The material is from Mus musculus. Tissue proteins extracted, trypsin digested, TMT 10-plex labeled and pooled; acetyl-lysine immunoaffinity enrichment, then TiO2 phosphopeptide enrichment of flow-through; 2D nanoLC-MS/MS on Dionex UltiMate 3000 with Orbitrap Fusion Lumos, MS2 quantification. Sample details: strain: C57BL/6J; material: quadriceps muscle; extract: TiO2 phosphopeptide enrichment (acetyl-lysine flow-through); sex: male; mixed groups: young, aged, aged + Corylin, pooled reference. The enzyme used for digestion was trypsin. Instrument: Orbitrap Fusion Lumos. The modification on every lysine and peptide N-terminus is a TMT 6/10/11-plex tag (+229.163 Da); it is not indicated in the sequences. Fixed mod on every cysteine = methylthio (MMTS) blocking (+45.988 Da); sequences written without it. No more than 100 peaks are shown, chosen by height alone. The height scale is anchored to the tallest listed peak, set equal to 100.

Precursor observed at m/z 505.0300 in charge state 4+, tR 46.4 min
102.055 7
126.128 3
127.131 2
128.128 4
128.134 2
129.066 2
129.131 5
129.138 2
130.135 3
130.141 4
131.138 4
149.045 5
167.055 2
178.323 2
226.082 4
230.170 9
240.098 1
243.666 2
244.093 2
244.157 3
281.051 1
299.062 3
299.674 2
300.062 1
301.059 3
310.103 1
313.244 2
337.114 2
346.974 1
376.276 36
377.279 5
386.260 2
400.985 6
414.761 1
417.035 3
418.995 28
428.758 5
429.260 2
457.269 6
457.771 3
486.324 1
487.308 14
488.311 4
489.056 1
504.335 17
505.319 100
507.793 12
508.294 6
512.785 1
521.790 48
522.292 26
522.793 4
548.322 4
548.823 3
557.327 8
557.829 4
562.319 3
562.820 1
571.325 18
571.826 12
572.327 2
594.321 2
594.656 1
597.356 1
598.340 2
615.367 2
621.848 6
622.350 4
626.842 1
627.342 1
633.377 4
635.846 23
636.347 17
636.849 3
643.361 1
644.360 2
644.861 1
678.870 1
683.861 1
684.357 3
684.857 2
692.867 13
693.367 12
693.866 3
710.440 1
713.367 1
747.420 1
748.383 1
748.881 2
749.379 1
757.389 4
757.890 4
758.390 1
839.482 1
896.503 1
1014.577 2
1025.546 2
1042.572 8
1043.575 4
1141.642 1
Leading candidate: VRELEGEVENEQK (99%)
PTMs: only the fixed ones
Molecular formula: C80[13C]8H147N21[15N]2O30
Monoisotopic mass: 2016.0893 Da
Explained intensity: 60%
Bond coverage: 8 of 12
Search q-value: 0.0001
Neutral mass: 2016.091 Da
Residues whose order the peaks leave open: V1-E5
Peak assignments: y1 +K = 376.276 | y3 +EQ = 633.377 | y4 +N = 747.420 | b5^2 = 428.758 | b6^2 +G = 457.269 | b7 +E = 1042.572 | b7^2 = 521.790 | b8 +V = 1141.642 | b8^2 = 571.325 | b9^2 +E = 635.846 | b10^2 +N = 692.867 | b11^2 +E = 757.389 | y2-H2O = 486.324 | y2-NH3 = 487.308 | y2-NH3^2 = 244.157 | y3-H2O = 615.367 | b3-NH3 = 597.356 | b4-NH3 = 710.440 | b5-NH3 = 839.482 | b6-NH3 = 896.503 | b7-NH3 = 1025.546 | b7-H2O^2 = 512.785 | b8-H2O^2 = 562.319 | b9-H2O^2 = 626.842 | b10-H2O^2 = 683.861 | b10-NH3^2 = 684.357 | b11-H2O^2 = 748.383 | b11-NH3^2 = 748.881 | a7 = 1014.577 | int(EN-H2O) = 226.082 | int(EN) = 244.093 | immonium E = 102.055 | whole tag = 230.170 | reporter ion = 126.128 | reporter ion = 127.131 | reporter ion = 128.128 | reporter ion = 128.134 | reporter ion = 129.131 | reporter ion = 129.138 | reporter ion = 130.135 | reporter ion = 130.141 | reporter ion = 131.138 | y1 13C = 377.279 | b5^2 13C = 429.260 | b6^2 13C = 457.771 | y2-NH3 13C = 488.311 | b7^2 13C = 522.292 | b7^2 13C2 = 522.793 | b8-H2O^2 13C = 562.820 | b8^2 13C = 571.826 | b8^2 13C2 = 572.327 | b9-H2O^2 13C = 627.342 | b9^2 13C = 636.347 | b9^2 13C2 = 636.849 | b10-NH3^2 13C = 684.857 | b10^2 13C = 693.367 | b10^2 13C2 = 693.866 | b11-NH3^2 13C = 749.379 | b11^2 13C = 757.890 | b11^2 13C2 = 758.390 | b7 13C = 1043.575